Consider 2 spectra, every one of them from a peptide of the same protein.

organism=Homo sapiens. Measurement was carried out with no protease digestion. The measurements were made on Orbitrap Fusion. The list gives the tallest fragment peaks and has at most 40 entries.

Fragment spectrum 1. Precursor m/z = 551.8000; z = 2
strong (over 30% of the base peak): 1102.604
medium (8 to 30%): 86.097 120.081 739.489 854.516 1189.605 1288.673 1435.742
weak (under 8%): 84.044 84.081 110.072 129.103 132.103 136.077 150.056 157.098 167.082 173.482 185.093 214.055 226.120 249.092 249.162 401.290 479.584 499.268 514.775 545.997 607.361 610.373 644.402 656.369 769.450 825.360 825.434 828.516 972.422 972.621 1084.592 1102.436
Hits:
* TM(ox)DPQLRLL	almost certain
Annotation: {"84.044": "Q-NH3 immonium", "86.097": "L/I immonium", "132.103": "y1", "185.093": "b2-CH4SO", "249.092": "b2", "401.290": "y3", "739.489": "y6", "854.516": "y7", "1102.604": "parent"}

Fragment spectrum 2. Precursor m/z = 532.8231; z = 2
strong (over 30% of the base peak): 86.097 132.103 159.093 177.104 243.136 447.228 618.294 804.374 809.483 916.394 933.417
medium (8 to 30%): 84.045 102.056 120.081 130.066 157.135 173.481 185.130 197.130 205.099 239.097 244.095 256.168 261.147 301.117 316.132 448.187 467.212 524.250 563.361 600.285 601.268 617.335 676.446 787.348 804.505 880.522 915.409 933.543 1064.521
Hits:
* AIAPPLLQEL	almost certain
Annotation: {"84.045": "E-H2O immonium", "86.097": "L/I immonium", "102.056": "E immonium", "132.103": "y1", "157.135": "a2", "185.130": "b2", "243.136": "y2-H2O", "256.168": "b3", "261.147": "y2", "563.361": "b6", "676.446": "b7", "804.505": "b8", "809.483": "y7", "880.522": "y8", "933.543": "b9"}

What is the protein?
Fatty acid synthase (FASN, P49327).